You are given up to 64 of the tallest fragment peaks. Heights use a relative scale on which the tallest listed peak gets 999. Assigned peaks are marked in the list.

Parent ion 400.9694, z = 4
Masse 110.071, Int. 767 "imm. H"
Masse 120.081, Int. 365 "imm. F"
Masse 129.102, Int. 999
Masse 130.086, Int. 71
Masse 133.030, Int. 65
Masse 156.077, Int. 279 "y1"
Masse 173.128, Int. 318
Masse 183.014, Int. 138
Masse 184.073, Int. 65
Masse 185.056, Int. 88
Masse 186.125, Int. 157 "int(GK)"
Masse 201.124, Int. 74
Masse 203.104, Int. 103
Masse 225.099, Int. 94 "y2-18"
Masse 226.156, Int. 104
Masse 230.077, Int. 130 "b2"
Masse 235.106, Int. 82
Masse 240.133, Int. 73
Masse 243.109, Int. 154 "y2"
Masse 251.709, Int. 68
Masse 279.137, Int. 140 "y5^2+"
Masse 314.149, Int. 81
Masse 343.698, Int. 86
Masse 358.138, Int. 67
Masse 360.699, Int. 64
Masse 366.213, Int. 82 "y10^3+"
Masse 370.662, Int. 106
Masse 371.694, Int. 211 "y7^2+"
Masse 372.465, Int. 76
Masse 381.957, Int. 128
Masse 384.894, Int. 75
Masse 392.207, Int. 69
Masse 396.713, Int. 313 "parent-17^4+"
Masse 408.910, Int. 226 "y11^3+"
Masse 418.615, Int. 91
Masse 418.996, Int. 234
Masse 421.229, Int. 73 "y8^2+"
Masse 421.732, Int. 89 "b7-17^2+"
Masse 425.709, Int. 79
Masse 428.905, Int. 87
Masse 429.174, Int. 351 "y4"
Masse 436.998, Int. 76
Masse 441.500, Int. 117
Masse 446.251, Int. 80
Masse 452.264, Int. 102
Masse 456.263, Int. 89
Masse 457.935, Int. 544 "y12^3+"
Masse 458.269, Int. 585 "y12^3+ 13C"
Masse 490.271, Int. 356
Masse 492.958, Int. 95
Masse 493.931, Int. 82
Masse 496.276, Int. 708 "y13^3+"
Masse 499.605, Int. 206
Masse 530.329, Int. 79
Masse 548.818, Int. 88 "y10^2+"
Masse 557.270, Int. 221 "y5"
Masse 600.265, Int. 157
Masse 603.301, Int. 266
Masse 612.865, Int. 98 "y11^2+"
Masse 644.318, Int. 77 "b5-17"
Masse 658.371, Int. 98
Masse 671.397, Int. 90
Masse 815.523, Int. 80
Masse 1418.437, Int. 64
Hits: {"NDFKRVVGKKGESH": 0.99}
Chemical formula: C69H113N23O21
Calculated monoisotopic mass: 1599.8481 Da
Matched intensity: 51%
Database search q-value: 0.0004
Taxon: Homo sapiens
Observed mass: 1599.848 Da
Residues the ladder does not order: R5-V6, G8-K9, G11-E12

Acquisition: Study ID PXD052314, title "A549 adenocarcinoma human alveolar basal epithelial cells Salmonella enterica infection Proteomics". The study's record names Escherichia coli and Homo sapiens. Sample conditions: strain: A549; material: cells. Keep in mind that nobody digested this sample with a protease before measuring it. For these measurements the instrument was Orbitrap Exploris 480 and fragmentation was done by HCD.